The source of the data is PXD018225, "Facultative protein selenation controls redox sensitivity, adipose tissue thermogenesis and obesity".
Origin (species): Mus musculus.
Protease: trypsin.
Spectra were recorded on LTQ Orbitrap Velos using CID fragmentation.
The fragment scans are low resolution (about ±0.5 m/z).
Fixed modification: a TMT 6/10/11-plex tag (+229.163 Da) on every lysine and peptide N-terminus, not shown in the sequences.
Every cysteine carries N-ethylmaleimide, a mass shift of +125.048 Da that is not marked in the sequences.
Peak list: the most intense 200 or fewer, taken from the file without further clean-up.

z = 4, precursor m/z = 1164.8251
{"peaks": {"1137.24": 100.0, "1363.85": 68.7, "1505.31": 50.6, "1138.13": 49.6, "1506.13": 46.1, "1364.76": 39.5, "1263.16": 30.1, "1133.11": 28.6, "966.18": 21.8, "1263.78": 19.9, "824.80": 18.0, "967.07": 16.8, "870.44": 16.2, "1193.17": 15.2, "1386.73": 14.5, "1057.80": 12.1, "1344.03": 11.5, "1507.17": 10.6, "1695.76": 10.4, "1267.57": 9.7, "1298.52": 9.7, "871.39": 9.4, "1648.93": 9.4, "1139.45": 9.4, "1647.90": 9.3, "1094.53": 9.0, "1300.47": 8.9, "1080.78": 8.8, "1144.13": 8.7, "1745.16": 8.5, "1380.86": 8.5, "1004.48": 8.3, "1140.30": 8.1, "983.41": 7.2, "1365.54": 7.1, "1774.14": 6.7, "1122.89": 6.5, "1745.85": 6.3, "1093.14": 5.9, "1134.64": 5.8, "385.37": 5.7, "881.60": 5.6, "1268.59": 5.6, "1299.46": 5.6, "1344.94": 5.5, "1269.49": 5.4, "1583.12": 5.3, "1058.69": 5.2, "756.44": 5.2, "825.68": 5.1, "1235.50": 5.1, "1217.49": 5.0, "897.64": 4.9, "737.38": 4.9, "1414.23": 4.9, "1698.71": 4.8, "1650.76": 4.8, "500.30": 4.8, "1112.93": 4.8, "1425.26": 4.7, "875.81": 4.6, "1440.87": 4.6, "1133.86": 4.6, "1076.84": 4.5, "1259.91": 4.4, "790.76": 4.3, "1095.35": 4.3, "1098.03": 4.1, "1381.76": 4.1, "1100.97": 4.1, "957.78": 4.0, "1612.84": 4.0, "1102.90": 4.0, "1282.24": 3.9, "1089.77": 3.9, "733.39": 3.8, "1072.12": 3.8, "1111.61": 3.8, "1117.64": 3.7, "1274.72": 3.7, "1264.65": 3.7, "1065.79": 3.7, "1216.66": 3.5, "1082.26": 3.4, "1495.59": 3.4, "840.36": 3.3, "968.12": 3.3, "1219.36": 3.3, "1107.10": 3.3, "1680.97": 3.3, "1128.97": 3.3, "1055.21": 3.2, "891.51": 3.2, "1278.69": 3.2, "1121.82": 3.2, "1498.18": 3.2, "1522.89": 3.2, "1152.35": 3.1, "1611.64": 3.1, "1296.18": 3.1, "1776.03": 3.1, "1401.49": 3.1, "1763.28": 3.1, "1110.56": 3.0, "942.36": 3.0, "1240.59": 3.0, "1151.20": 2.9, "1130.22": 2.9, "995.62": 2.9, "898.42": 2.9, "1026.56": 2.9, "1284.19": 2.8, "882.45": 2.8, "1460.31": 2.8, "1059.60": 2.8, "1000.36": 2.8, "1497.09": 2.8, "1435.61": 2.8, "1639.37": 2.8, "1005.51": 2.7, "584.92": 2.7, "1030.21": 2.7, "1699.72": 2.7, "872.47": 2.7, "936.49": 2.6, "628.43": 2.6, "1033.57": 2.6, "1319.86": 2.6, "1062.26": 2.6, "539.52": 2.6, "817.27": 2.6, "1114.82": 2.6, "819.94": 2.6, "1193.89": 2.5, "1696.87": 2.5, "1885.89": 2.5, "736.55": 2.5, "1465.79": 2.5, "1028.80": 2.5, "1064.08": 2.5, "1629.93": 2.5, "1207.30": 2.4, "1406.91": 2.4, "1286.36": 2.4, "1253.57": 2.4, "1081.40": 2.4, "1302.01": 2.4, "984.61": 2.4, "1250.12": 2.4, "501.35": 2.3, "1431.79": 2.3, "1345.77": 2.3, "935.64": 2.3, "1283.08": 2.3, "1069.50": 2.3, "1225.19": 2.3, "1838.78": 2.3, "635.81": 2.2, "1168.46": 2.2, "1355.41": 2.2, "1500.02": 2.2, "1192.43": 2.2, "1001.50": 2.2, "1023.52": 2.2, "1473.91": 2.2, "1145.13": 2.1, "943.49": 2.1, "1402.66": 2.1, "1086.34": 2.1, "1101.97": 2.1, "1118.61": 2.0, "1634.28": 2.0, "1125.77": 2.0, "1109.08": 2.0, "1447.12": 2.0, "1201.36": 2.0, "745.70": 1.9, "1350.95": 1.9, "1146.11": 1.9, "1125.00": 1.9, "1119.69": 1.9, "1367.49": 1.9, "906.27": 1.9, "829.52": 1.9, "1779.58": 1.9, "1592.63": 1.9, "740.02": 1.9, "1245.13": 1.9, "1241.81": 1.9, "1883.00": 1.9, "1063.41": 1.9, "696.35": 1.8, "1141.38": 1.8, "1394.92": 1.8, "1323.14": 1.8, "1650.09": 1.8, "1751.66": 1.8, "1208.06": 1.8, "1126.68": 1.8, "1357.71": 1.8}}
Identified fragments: 385.37 = y3, 500.30 = y4, 628.43 = y5, 756.44 = y6, 870.44 = y7, 1111.61 = y9, 1267.57 = y11, 1380.86 = y12, 1647.90 = y15, 824.80 = y15 2+, 966.18 = y18 2+, 1144.13 = y20 2+, 1274.72 = b9, 1080.78 = b16 2+, 1137.24 = b17 2+, 1363.85 = b20 2+, 1505.31 = b23 2+, 1695.76 = b27 2+, 1745.16 = b28 2+, 1094.53 = y9-NH3, 871.39 = y7 13C, 1095.35 = y9-NH3 13C, 1268.59 = y11 13C, 1381.76 = y12 13C, 1648.93 = y15 13C
Putative IDs:
- VNEDTM[Oxidation]EPLRDSEGLCIPCQPGEPGLLVGQINQQDPLR - 0.99
PTMs: oxidation on M6 | Calculated monoisotopic mass: 4655.2509 Da | Precursor error: +4.4 ppm | Intensity explained: 33% | Bond coverage: 15 of 37 | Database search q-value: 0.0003 | Taxon: Mus musculus | Measured neutral mass: 4655.271 Da | Order not fixed by the main ion series: V1-L9, R10-C16, C19-Q20, P21-E23, P24-L26, Q30-I31, P36-R38